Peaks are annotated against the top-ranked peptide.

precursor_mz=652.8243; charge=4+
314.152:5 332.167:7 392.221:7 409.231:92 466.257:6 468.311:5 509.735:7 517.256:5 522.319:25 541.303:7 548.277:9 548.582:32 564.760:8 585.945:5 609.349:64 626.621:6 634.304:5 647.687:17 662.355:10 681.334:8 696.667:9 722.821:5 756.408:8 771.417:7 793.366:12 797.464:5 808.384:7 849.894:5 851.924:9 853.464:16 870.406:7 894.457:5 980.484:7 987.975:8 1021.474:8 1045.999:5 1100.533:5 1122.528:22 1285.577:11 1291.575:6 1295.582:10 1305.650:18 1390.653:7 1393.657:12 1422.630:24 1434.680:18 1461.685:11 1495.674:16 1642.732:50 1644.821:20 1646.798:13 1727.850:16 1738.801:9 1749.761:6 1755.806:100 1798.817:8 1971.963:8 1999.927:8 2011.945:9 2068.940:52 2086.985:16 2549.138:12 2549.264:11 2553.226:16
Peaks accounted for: y15^3 585.95; b6 756.41; b7 853.46; b14 1646.80; y15-17 1738.80; y15 1755.81; y17 1999.93
Putative peptide: [Gln->pyro-Glu]-QVRELFPDGFSIHHAGM[Oxidation]LRQDR
Match confidence: 35%
Competing matches: FEGYDNPENLKANALYTHSRLR (15%); other (50%)
The fragments do not clearly separate these candidates.
Neutral mass: 2607.268 Da

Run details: Taxonomy: Homo sapiens. The digestion used trypsin. Mass spectrometer: maXis.